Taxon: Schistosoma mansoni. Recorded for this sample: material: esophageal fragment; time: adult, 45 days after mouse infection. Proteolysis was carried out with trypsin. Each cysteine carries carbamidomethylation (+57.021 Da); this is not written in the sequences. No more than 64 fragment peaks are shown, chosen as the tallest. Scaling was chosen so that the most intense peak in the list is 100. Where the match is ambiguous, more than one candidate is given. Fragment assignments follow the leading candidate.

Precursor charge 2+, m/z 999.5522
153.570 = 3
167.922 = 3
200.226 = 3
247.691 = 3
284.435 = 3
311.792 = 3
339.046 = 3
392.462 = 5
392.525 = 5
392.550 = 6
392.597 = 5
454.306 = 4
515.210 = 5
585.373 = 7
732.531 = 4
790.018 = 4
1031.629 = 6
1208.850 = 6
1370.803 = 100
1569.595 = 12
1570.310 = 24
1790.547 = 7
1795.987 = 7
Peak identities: {"y5": 585.373, "y9": 1031.629, "y12 +PIE": 1370.803, "b5": 515.210}
Suggested sequence: LDGNDLPIELFSVPLISR (confidence 60%); or something unlisted (confidence 40%)
Neutral mass: 1997.090 Da